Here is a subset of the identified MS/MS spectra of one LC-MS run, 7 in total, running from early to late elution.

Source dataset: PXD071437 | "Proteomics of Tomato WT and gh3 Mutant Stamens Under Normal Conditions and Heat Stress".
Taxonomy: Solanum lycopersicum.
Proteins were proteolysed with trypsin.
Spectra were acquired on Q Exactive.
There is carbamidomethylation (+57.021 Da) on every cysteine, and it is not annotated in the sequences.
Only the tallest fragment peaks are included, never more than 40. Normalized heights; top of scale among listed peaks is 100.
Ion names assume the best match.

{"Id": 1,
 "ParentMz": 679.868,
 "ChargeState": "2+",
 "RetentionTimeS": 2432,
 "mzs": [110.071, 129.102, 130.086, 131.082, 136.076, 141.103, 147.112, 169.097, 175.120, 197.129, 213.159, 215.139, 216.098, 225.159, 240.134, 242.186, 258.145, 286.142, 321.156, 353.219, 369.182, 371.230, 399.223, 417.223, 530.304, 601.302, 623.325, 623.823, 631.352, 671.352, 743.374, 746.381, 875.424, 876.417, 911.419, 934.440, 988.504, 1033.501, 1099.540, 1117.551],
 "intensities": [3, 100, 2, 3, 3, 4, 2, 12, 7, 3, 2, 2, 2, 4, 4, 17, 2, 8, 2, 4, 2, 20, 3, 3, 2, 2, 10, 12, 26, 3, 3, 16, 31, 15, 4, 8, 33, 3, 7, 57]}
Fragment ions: [(1117.55, "y9"), (988.50, "y8"), (875.42, "y7"), (631.35, "y5"), (371.23, "b3"), (242.19, "b2"), (746.38, "y6"), (623.82, "y10 2+ M+1"), (623.33, "y10 2+"), (1099.54, "y9-H2O"), (175.12, "y1"), (225.16, "b2-NH3"), (240.13, "int KE-H2O"), (353.22, "b3-H2O"), (417.22, "y3"), (671.35, "precursor-NH3 2+"), (197.13, "int TI-H2O"), (215.14, "int TI"), (530.30, "y4"), (258.15, "int KE")]
Assignment: LKEIEDTINQR
Confidence: firm, 99%
Molecular formula: C57H99N17O21; Order taken from the database: N9-Q10

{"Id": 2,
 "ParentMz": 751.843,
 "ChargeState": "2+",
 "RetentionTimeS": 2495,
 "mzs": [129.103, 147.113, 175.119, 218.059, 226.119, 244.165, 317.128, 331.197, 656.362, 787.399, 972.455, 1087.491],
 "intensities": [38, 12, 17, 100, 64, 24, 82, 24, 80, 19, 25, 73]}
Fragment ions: [(218.06, "b2"), (317.13, "b3"), (656.36, "y6"), (1087.49, "y11"), (129.10, "y1-H2O"), (972.46, "y10"), (331.20, "y3"), (244.17, "y2"), (147.11, "y1")]
Assignment: GCVVDSGGDPDISPK
Confidence: firm, 99%
Molecular formula: C61H99N17O25S; Order taken from the database: G1-C2, S6-D9, P10-I12

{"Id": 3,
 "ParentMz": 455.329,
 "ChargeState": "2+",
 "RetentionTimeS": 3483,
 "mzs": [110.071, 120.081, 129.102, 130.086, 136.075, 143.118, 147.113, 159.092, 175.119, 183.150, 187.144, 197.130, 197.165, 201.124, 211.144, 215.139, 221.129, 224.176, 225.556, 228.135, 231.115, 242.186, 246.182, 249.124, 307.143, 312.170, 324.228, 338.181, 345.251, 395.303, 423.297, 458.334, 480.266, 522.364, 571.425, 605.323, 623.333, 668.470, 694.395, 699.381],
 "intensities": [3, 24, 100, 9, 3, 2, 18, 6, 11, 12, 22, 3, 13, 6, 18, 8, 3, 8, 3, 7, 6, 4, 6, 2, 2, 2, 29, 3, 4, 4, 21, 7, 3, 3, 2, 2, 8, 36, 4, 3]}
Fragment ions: [(129.10, "y1-H2O"), (668.47, "y6"), (324.23, "b6-NH3 2+"), (423.30, "int PLIV"), (147.11, "y1"), (130.09, "y1-NH3"), (224.18, "b2-H2O"), (458.33, "y4"), (246.18, "y2"), (345.25, "y3"), (242.19, "b2"), (522.36, "int PLIVV"), (571.43, "y5")]
Assignment: KIPLIVVK
Confidence: firm, 99%
Molecular formula: C45H84N10O9; Order taken from the database: K1-I2

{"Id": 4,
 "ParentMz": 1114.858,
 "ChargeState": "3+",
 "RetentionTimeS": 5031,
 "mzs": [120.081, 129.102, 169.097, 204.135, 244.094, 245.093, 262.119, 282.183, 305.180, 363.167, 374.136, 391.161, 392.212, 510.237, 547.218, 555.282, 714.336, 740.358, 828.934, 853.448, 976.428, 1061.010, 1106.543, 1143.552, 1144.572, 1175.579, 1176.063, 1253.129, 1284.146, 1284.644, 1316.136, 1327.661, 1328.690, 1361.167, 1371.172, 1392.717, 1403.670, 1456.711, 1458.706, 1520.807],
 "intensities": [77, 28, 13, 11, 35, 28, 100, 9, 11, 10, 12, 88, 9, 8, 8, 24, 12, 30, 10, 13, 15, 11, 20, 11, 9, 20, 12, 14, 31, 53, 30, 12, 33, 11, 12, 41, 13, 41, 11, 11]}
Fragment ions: [(262.12, "b2"), (391.16, "b3"), (120.08, "imm. F"), (1284.64, "y24-CH4SO 2+ M+1"), (1392.72, "y13-CH4SO"), (1456.71, "y13"), (244.09, "int NE"), (1284.15, "y24-CH4SO 2+"), (1316.14, "y24 2+"), (740.36, "y7"), (129.10, "y1-H2O"), (245.09, "b2-NH3"), (555.28, "y5"), (976.43, "b9-NH3"), (169.10, "int PA"), (853.45, "y8"), (374.14, "b3-NH3"), (1520.81, "y14-CH4SO"), (204.14, "y2"), (305.18, "y3"), (363.17, "a3"), (392.21, "y4"), (282.18, "int PAL")]
Assignment: FNEFSSPALTESDFDAKPM(ox)VM(ox)LLGQYSTGK
Confidence: good, 90%
Molecular formula: C148H224N34O50S2; Order taken from the database: F1-N2, F4-S6, P7-K17, P18-L22, G24-Q25, G29-K30

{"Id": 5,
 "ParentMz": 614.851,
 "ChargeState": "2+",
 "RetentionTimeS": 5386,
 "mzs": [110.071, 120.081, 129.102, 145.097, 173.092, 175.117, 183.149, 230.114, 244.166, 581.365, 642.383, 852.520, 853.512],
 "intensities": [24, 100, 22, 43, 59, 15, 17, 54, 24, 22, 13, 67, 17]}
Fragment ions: [(120.08, "imm. F"), (852.52, "y8"), (173.09, "b2"), (230.11, "b3"), (145.10, "a2"), (244.17, "y2"), (129.10, "y1-H2O"), (642.38, "y6")]
Assignment: TAGFPLLDGLPK
Confidence: good, 90%
Molecular formula: C58H93N13O16; Order taken from the database: T1-A2, P5-L6, L7-L10, P11-K12

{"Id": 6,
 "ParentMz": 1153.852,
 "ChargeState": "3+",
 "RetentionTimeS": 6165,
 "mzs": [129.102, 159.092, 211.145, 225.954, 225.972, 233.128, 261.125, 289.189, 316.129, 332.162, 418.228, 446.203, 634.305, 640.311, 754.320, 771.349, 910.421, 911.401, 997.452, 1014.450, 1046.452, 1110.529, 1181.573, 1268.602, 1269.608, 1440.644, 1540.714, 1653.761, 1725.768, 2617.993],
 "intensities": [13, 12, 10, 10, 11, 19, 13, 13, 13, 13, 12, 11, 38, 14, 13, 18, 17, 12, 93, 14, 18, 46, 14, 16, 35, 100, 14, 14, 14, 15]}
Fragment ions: [(1440.64, "y14"), (997.45, "y9"), (1110.53, "y10"), (634.31, "y6"), (233.13, "int PY-CO"), (771.35, "b6"), (910.42, "y8"), (1268.60, "y12"), (640.31, "b5"), (1653.76, "y16"), (1014.45, "b8"), (1181.57, "y11"), (316.13, "b2"), (129.10, "y1-H2O"), (289.19, "y3"), (261.13, "int PY"), (754.32, "b6-NH3"), (332.16, "int PYA"), (159.09, "imm. W"), (418.23, "y4"), (446.20, "int PYAN"), (211.15, "int PL")]
Assignment: WENPLMGWTSTGDPYANVGDSALSFESEEAAK
Confidence: good, 90%
Molecular formula: C152H219N37O54S; Order taken from the database: W1-E2, N3-L5, G7-W8, T9-A16, N17-V18, G19-D20, F25-E26, S27-E28, A30-K32

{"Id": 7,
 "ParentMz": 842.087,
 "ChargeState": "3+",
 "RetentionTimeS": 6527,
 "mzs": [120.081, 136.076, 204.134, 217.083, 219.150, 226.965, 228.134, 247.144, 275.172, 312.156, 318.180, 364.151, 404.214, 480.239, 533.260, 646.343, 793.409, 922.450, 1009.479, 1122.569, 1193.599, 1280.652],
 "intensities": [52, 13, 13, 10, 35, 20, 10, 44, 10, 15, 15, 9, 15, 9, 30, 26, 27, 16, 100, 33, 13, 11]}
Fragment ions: [(1009.48, "y9"), (120.08, "imm. F"), (247.14, "b2"), (219.15, "a2"), (1122.57, "y10"), (533.26, "y5"), (793.41, "y7"), (646.34, "y6"), (922.45, "y8"), (312.16, "int PDV"), (404.21, "y4"), (318.18, "b3"), (204.13, "y2"), (1193.60, "y11"), (1280.65, "y12"), (228.13, "int LN"), (217.08, "int SE"), (275.17, "y3"), (364.15, "int SEF")]
Assignment: FVAPDVSVLNSDSAISEFIEEAGK
Confidence: firm, 99%
Molecular formula: C112H174N26O40; Order taken from the database: F1-V2, P4-D12, G23-K24